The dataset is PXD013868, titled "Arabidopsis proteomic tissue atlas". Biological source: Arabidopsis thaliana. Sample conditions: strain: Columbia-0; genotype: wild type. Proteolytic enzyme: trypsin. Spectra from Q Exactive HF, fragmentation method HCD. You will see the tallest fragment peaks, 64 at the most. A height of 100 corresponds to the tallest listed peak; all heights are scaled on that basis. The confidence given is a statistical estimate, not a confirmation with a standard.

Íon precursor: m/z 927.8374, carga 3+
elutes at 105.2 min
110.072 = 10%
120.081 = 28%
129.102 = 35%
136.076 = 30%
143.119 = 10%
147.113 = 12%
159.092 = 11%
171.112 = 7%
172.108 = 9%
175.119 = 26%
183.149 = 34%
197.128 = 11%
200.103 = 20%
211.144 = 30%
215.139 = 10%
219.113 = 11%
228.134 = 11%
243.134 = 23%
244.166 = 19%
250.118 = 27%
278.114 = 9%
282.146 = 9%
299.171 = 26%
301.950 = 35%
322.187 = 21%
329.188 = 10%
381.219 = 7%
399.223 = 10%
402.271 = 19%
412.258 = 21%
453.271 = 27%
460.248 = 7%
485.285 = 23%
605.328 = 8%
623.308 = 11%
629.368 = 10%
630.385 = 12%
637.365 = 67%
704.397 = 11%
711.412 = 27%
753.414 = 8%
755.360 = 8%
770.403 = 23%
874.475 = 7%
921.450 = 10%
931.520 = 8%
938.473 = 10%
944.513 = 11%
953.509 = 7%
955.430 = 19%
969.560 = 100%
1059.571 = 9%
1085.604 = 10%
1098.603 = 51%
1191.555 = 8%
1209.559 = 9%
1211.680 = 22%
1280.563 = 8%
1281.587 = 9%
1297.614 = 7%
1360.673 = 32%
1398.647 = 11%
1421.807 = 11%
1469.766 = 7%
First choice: KYDVVVNIQGDEPLIEPEIIDGVVK [fairly confident]
Modified residues: none
Mass error: +2.0 ppm
Backbone bonds with an ion: 11 of 24
Fragment matches: 147.113 is y1, 402.271 is y4, 630.385 is y6, 969.560 is y9, 485.285 is y9 2+, 1098.603 is y10, 1211.680 is y11, 1421.807 is y13, 711.412 is y13 2+, 605.328 is b5, 704.397 is b6, 931.520 is b8, 1059.571 is b9, 1360.673 is b12, 129.102 is y1-H2O, 299.171 is int(IQG), 399.223 is int(IIDG), 412.258 is int(VVVN), 453.271 is int(EPLI), 136.076 is Y immonium